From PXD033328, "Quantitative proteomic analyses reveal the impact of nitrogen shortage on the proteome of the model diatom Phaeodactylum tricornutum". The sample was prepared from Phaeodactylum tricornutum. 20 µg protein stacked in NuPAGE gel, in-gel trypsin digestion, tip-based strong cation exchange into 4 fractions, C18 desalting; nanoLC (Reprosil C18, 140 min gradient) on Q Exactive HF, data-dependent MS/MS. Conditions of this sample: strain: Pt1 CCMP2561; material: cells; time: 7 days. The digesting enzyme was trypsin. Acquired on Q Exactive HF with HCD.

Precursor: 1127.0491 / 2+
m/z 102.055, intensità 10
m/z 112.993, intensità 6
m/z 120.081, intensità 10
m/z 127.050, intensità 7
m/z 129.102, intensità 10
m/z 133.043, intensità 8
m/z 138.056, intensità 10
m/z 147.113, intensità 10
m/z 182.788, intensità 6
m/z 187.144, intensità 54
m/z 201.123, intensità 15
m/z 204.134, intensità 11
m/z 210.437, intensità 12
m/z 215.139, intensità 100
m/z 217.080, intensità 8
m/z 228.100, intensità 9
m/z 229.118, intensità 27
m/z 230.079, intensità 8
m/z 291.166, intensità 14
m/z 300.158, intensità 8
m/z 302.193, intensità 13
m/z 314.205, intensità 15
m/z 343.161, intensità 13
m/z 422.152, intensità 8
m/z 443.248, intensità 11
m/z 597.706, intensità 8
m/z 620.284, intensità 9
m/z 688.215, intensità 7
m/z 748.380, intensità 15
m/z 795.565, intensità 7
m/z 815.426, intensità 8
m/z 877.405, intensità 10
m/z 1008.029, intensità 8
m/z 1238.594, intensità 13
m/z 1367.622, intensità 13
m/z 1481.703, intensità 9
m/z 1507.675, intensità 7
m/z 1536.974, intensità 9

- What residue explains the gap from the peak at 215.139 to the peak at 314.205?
  Subtraction gives 99.066, which matches the residue mass of valine (V) (99.068).

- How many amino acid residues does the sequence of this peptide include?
  20 residues long.

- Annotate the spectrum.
  m/z 102.055: Imm-E
m/z 120.081: Imm-F
m/z 129.102: y(1)-18
m/z 147.113: y(1)
m/z 187.144: a(2)
m/z 201.123: internal VE-28
m/z 204.134: y(2)
m/z 215.139: b(2)
m/z 217.080: internal SE
m/z 229.118: internal VE
m/z 291.166: y(3)
m/z 314.205: b(3)
m/z 343.161: internal VEN
m/z 443.248: b(4)
m/z 620.284: y(6)
m/z 748.380: y(7)
m/z 1238.594: y(11)
m/z 1367.622: y(12)

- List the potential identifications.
  1. TLVENSEIEFDVEKEAESGK, 0.90